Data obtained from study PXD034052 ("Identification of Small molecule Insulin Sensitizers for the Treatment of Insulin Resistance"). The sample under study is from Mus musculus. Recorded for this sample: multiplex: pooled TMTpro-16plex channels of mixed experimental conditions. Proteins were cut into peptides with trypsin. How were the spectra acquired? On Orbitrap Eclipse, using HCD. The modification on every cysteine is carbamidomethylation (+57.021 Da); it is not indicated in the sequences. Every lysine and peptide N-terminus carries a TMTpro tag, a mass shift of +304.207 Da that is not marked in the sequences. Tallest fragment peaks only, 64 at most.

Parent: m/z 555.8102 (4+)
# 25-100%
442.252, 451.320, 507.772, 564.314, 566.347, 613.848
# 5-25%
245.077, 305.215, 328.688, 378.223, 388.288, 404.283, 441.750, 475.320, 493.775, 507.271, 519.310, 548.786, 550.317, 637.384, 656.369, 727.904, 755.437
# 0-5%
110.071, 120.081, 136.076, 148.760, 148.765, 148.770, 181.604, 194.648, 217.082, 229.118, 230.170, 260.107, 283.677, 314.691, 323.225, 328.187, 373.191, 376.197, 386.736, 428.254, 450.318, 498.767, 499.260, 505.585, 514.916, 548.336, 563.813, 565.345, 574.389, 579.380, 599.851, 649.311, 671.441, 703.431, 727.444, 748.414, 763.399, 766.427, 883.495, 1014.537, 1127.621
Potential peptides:
1. VDHVQMIVLDEADK | near certain, 99%
Chemical formula: C85[13C]14H164N20[15N]4O30S | Error: -0.0 ppm | Bonds covered: 12 of 13 | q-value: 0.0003 | Neutral mass: 2219.212 Da | Order taken from the database: L9-D10
What each peak is: 451.320 y1; 566.347 y2; 283.677 y2(2+); 637.384 y3; 766.427 y4; 404.283 b1; 519.310 b2; 656.369 b3; 328.688 b3(2+); 755.437 b4; 378.223 b4(2+); 883.495 b5; 442.252 b5(2+); 1014.537 b6; 507.772 b6(2+); 1127.621 b7; 564.314 b7(2+); 613.848 b8(2+); 727.904 b10(2+); 548.336 y2-18; 748.414 y4-18; 498.767 b6-18(2+); 499.260 b6-17(2+); 727.444 a4; 217.082 internal-DE-28; 229.118 internal-LD; 245.077 internal-DE; 260.107 internal-QM; 328.187 internal-VLD; 373.191 internal-QMI; 110.071 imm H; 305.215 tag ion